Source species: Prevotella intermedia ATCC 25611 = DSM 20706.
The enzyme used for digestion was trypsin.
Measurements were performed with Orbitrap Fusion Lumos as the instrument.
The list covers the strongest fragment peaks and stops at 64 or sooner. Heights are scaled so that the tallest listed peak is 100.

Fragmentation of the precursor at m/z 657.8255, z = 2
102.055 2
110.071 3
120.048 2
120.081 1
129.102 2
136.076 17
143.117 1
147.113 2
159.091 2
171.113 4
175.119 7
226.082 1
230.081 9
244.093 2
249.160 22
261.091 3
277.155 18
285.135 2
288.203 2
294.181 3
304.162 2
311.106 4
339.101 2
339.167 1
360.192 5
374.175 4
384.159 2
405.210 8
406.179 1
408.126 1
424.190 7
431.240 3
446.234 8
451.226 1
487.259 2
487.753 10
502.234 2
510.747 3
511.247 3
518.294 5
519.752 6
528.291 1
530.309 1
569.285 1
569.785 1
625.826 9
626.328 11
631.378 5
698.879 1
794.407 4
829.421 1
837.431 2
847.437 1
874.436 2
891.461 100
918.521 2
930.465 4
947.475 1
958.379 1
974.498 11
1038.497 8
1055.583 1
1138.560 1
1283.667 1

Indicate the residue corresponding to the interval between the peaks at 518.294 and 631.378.
The gap amounts to 113.084; the matching residue is leucine or isoleucine (L/I) at residue mass 113.084.

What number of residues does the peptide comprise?
It has 10 residues.

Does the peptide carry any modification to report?
Yes (oxidation on M3 and dioxidation on M5).

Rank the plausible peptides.
LYM[Oxidation]PM[Dioxidation]LITER
Posterior probability: 90%

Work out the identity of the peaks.
y7 891.461, a2 249.160, b2 277.155, Y immonium 136.076, precursor-CH4SO^2+ M+1 626.328, y8-CH4SO 974.498, y8-CH4SO^2+ 487.753, precursor-CH4SO^2+ 625.826, y7^2+ 446.234, y8 1038.497, y3 405.210, b3 424.190, y1 175.119, y8^2+ 519.752, b3-CH4SO 360.192, y5 631.378, y4 518.294, PM[Dioxidation]L internal 374.175, y6 794.407, YM[Oxidation] internal 311.106, y8-H2O^2+ M+1 511.247, y8-H2O^2+ 510.747, PM[Dioxidation] internal 261.091, y7-NH3 874.436, PM[Dioxidation]LI internal 487.259, y2 304.162, E immonium 102.055, b3-H2O 406.179, M[Oxidation]PM[Dioxidation] internal 408.126

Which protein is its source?
Phospholipase (CTM46_00835, A0A2D3LHN2), residues 445 to 454; it is shared, with other genes numbering 13.

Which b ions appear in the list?
b2 and b3.

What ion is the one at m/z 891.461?
m/z 891.461, ion y7, the last 7 residues (PMLITER), charge 1+.